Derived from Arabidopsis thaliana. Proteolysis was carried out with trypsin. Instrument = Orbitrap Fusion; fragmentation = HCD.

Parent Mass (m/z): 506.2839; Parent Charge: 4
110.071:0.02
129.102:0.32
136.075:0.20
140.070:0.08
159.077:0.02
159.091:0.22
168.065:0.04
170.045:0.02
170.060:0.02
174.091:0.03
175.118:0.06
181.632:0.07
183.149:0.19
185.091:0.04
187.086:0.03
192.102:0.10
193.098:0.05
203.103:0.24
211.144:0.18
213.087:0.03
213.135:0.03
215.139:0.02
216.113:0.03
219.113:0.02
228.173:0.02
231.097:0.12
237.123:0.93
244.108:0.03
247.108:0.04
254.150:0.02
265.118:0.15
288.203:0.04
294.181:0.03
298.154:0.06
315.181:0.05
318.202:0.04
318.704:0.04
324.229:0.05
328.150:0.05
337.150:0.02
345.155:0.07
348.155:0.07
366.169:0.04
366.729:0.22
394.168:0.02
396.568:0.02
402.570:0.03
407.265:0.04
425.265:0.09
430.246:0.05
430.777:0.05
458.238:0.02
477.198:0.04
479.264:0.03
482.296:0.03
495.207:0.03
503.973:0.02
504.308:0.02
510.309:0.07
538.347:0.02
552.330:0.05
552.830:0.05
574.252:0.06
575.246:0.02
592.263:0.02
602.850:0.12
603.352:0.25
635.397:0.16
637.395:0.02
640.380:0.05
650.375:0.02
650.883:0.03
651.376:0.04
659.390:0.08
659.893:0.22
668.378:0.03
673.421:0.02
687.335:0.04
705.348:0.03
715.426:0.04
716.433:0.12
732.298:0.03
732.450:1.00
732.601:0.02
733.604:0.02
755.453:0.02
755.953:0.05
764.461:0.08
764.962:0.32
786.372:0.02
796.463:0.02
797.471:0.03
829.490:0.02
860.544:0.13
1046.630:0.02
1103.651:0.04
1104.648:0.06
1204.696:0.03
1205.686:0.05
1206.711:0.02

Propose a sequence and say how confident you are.
TYTEPLLTGWKPPLHIR - very strong

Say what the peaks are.
y6	732.450
a2	237.123
internal TE-CO	203.103
immonium W	159.091
y6(2+)	366.729
immonium Y	136.075
internal PL-CO	183.149
internal PL	211.144
y5	635.397
b2	265.118
y7	860.544
y10(2+)	602.850
internal TE	231.097
y3	425.265
y13(2+)	764.461
y11(2+)	659.390
internal TGW	345.155
b3-H2O	348.155
y1	175.118
b5-H2O	574.252
internal TEP	328.150
internal WK	315.181
y9(2+)+i	552.830
y9(2+)	552.330
y7(2+)	430.777
internal PLL	324.229
y13-NH3(2+)	755.953
y2	288.203
y6-NH3	715.426
b3	366.169
b4-H2O	477.198
y9	1103.651
b6-H2O	687.335
b2-H2O	247.108
y5(2+)	318.202
b4	495.207
internal GW-CO	216.113
y11-NH3(2+)	650.883
internal PLLTGW	668.378
internal GW	244.108
b6	705.348
y3(2+)	213.135
internal TE-H2O	213.087
internal PLLTG	482.296
y10	1204.696
y8	1046.630
immonium H	110.071
y13-H2O(2+)	755.453
y4	538.347
b5	592.263
internal LT	215.139
internal LTGW	458.238
internal TG	159.077

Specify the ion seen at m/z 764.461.
At m/z 764.461: y13(2+), corresponding to the last 13 residues (PLLTGWKPPLHIR), charge 2+.

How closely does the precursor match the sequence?
Calculation gives m/z 506.2847, hence an error of -1.6 ppm.